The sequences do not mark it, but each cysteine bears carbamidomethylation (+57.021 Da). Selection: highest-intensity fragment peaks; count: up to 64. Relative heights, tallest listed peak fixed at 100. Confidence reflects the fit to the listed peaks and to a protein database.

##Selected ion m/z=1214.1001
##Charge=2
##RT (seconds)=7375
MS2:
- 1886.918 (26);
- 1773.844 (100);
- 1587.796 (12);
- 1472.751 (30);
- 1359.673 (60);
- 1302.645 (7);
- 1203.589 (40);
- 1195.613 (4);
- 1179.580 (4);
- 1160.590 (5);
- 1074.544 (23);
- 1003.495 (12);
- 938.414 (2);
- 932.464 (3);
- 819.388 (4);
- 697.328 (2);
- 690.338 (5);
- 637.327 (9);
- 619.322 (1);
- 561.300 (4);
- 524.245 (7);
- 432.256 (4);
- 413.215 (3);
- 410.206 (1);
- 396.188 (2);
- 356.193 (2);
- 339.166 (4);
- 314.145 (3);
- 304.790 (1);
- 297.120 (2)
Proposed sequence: QVQGQLGEDLGVEAALEEEGVTR (99%)
Chemical formula: C101H167N29O40 | Error: -2.8 ppm | Protein's organism: Chlamydomonas reinhardtii | Observed mass: 2426.186 Da | Order not shown by the fragments: Q1-Q3, G7-E8, G20-R23
Peak annotations:
m/z 314.145: QGQ internal
m/z 339.166: b3-NH3
m/z 356.193: b3
m/z 396.188: b4-NH3
m/z 413.215: b4
m/z 432.256: y4
m/z 524.245: b5-NH3
m/z 561.300: y5
m/z 637.327: b6-NH3
m/z 690.338: y6
m/z 819.388: y7
m/z 932.464: y8
m/z 938.414: b9-NH3
m/z 1003.495: y9
m/z 1074.544: y10
m/z 1203.589: y11
m/z 1302.645: y12
m/z 1359.673: y13
m/z 1472.751: y14
m/z 1587.796: y15
m/z 1773.844: y17
m/z 1886.918: y18

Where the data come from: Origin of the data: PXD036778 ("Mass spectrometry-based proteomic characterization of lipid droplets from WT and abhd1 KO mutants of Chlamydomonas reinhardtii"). Sample organism: Chlamydomonas reinhardtii. Sample conditions: material: isolated lipid droplets; treatment: nitrogen starvation; genotype: wild type. Digestion was done with trypsin. Acquisition instrument: Q Exactive HF.